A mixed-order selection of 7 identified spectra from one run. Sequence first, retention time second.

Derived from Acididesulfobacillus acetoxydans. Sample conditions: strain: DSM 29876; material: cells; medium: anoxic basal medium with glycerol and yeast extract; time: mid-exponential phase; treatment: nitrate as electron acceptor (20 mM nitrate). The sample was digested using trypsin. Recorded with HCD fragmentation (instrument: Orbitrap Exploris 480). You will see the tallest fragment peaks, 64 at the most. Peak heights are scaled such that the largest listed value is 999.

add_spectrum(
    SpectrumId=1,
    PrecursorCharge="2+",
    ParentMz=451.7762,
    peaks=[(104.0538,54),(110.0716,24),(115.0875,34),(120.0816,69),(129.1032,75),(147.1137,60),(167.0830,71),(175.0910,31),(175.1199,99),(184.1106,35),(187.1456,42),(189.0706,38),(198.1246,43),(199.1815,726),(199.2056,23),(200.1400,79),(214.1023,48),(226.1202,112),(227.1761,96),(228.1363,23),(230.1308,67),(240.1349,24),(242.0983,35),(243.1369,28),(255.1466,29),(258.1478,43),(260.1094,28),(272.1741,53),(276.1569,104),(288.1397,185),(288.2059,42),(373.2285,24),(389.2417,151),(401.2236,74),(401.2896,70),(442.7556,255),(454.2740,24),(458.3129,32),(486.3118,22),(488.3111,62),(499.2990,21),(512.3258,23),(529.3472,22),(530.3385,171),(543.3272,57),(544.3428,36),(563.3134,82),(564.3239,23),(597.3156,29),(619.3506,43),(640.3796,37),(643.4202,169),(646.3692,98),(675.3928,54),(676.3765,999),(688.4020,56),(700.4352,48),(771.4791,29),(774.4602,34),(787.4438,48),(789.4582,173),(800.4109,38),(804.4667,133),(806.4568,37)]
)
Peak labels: 676.3765 is y6, 199.1815 is a2, 288.1397 is int. GMV, 789.4582 is y7, 389.2417 is y3, 276.1569 is y2, 227.1761 is b2, 129.1032 is y1-H2O, 401.2236 is int. IGMV, 488.3111 is y4, 147.1137 is y1, 104.0538 is immonium M, 258.1478 is y2-H2O, 619.3506 is y5, 189.0706 is int. GM, 243.1369 is int. LE
Top candidate: LIGMVLEK [high]
Elution time: 23.9 minutes

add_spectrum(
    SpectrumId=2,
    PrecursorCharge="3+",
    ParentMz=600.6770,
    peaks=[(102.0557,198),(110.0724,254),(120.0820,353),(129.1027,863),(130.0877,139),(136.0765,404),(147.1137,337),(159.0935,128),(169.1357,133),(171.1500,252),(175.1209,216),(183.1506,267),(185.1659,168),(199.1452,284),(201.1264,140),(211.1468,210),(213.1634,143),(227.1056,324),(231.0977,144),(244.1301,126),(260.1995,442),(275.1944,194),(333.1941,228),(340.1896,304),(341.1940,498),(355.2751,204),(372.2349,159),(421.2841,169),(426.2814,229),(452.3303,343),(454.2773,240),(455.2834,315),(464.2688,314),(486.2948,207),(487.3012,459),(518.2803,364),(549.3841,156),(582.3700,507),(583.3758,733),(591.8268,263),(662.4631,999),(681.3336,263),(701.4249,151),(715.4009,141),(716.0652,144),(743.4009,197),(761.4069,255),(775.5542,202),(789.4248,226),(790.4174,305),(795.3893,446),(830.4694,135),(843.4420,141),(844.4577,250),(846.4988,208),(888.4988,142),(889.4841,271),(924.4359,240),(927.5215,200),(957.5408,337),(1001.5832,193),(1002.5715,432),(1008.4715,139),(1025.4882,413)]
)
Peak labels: 662.4631 is b6, 129.1027 is y1-H2O, 795.3893 is y6, 1025.4882 is y8, 136.0765 is immonium Y, 518.2803 is y4, 452.3303 is b4, 147.1137 is y1, 681.3336 is y5, 924.4359 is y7, 333.1941 is y2, 355.2751 is b3, 775.5542 is b7, 102.0557 is immonium E, 275.1944 is b5^2, 421.2841 is int. LLPP, 549.3841 is b5, 1008.4715 is y8-NH3, 130.0877 is y1-NH3, 169.1357 is b3-H2O^2, 159.0935 is immonium W
Top candidate: KLLPPIITENYGQWK [high]
Elution time: 30.4 minutes

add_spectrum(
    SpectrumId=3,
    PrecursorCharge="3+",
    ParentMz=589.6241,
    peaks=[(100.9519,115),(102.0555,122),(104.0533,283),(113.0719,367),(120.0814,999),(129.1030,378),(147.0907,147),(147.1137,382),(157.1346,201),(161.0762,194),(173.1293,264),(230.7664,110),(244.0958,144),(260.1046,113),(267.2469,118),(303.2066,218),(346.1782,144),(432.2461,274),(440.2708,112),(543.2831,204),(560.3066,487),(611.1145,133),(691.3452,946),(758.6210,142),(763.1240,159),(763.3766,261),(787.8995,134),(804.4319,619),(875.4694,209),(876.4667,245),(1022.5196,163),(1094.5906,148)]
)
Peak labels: 120.0814 is immonium F, 691.3452 is y6, 804.4319 is y7, 560.3066 is y5, 147.1137 is y1, 129.1030 is y1-H2O, 104.0533 is immonium M, 432.2461 is y4, 303.2066 is y3, 875.4694 is y8, 543.2831 is y5-NH3, 161.0762 is a2, 346.1782 is y6^2, 244.0958 is int. NE, 102.0555 is immonium E
Top candidate: GMLNEEAFALMQEGVK [high]
Elution time: 37.0 minutes

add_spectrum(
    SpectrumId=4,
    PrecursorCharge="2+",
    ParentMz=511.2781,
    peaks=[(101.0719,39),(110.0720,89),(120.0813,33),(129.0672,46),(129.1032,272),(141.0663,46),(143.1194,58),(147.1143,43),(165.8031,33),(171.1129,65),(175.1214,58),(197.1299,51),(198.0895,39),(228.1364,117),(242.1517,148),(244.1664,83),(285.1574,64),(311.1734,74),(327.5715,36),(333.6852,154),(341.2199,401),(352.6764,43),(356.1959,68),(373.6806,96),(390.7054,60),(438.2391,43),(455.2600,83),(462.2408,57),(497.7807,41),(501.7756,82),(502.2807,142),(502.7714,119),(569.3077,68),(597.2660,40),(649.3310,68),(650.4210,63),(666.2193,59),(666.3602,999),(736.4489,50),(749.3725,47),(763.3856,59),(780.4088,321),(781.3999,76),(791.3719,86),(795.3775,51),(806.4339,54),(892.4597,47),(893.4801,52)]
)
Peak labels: 666.3602 is y6, 341.2199 is y3, 780.4088 is y7, 129.1032 is y1-H2O, 333.6852 is y6^2, 242.1517 is b3, 502.2807 is parent-H2O^2, 502.7714 is parent-NH3^2, 228.1364 is int. LN, 244.1664 is y2, 455.2600 is y4, 356.1959 is b4, 649.3310 is y6-NH3, 569.3077 is y5, 171.1129 is int. GL, 285.1574 is y5^2, 390.7054 is y7^2, 763.3856 is y7-NH3, 143.1194 is int. GL-CO, 893.4801 is y8, 129.0672 is b2, 147.1143 is y1, 438.2391 is y4-NH3, 101.0719 is a2
Top candidate: AGLNPNNPPK [high]
Elution time: 7.3 minutes

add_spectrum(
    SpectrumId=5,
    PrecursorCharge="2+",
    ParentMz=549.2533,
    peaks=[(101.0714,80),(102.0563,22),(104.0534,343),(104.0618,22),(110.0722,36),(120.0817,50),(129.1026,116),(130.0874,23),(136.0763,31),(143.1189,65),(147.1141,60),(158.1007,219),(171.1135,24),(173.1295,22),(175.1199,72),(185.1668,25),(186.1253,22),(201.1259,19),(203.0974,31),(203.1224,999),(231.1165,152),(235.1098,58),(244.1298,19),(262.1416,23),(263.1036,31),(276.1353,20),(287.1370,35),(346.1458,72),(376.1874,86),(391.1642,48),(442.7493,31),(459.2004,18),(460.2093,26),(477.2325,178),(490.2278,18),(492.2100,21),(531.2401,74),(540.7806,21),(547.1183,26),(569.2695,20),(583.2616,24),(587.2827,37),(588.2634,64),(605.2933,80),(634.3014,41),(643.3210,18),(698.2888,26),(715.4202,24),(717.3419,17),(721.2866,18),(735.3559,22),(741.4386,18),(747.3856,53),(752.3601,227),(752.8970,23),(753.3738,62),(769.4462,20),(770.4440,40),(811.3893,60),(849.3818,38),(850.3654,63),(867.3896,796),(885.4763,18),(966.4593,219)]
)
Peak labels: 203.1224 is a2, 867.3896 is y7, 104.0534 is immonium M, 752.3601 is y6, 966.4593 is y8, 477.2325 is y4, 231.1165 is b2, 129.1026 is y1-H2O, 376.1874 is y3, 605.2933 is y5, 101.0714 is immonium Q, 346.1458 is b3, 588.2634 is y5-NH3, 850.3654 is y7-NH3, 147.1141 is y1, 235.1098 is int. DF-CO, 120.0817 is immonium F, 391.1642 is int. DFQ, 849.3818 is y7-H2O, 587.2827 is y5-H2O, 263.1036 is int. DF, 460.2093 is y4-NH3, 262.1416 is y2, 130.0874 is y1-NH3, 492.2100 is int. DFQT, 276.1353 is int. FQ, 244.1298 is y2-H2O
Top candidate: MVDFQTNDK [high]
Elution time: 13.9 minutes

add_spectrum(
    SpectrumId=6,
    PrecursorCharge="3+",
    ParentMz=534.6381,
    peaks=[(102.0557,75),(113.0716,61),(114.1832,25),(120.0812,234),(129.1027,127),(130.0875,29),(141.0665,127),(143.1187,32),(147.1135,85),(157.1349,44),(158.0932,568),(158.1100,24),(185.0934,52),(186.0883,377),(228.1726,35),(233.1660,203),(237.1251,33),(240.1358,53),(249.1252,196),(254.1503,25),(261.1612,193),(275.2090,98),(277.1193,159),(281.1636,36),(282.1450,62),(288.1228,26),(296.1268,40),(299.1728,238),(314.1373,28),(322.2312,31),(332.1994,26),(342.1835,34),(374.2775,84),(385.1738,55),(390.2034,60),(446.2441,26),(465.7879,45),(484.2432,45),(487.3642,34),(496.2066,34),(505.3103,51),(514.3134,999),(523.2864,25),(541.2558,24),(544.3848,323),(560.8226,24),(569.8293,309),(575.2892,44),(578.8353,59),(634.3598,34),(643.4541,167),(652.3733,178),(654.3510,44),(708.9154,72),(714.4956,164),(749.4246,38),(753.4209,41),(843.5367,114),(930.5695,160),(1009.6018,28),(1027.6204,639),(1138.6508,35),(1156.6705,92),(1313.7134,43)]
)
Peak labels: 514.3134 is y10^2, 1027.6204 is y10, 158.0932 is a2, 186.0883 is b2, 544.3848 is y5, 569.8293 is y11-H2O^2, 299.1728 is b3, 120.0812 is immonium F, 233.1660 is int. LF-CO, 249.1252 is int. FE-CO, 261.1612 is int. LF, 652.3733 is y12^2, 643.4541 is y6, 714.4956 is y7, 930.5695 is y9, 277.1193 is int. FE, 129.1027 is y1-H2O, 843.5367 is y8, 275.2090 is y2, 1156.6705 is y11, 147.1135 is y1, 374.2775 is y3, 102.0557 is immonium E, 708.9154 is y13^2, 282.1450 is b3-NH3, 390.2034 is int. LFE, 578.8353 is y11^2, 385.1738 is int. PSEA, 185.0934 is int. PS, 505.3103 is y10-H2O^2, 465.7879 is y9^2, 484.2432 is int. PSEAV, 575.2892 is b5, 296.1268 is int. EPS-H2O, 281.1636 is b3-H2O, 1138.6508 is y11-H2O, 228.1726 is int. VK, 487.3642 is y4, 322.2312 is y6^2, 130.0875 is y1-NH3, 1009.6018 is y10-H2O, 314.1373 is int. EPS, 288.1228 is int. SEA, 446.2441 is b4, 332.1994 is int. ALF
Top candidate: NALFEPSEAVGIVKK [high]
Elution time: 25.1 minutes

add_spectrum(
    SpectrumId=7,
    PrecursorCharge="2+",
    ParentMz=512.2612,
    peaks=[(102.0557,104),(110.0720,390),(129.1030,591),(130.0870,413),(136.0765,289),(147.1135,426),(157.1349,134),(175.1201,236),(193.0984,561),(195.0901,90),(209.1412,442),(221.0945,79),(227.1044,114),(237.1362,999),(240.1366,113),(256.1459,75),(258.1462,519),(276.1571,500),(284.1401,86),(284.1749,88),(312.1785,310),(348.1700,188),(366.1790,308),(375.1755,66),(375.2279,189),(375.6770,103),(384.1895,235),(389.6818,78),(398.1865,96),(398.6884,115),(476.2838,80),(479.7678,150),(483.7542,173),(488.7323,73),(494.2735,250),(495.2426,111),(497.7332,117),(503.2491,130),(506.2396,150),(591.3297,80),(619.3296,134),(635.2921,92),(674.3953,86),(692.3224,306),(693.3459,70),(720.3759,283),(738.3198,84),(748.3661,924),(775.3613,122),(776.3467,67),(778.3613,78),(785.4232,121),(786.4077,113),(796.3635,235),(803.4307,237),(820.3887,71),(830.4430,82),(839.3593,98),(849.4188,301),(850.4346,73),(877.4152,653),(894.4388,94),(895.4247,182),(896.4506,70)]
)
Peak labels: 748.3661 is b6, 877.4152 is b7, 129.1030 is y1-H2O, 193.0984 is a2, 258.1462 is y2-H2O, 276.1571 is y2, 147.1135 is y1, 130.0870 is y1-NH3, 366.1790 is b6-NH3^2, 849.4188 is a7, 136.0765 is immonium Y, 720.3759 is a6, 803.4307 is y6, 483.7542 is y7^2, 506.2396 is b4, 619.3296 is b5, 503.2491 is parent-H2O^2, 785.4232 is y6-H2O, 786.4077 is y6-NH3, 102.0557 is immonium E, 674.3953 is y5, 591.3297 is a5, 221.0945 is b2
Top candidate: GYERIEEK [high]
Elution time: 6.7 minutes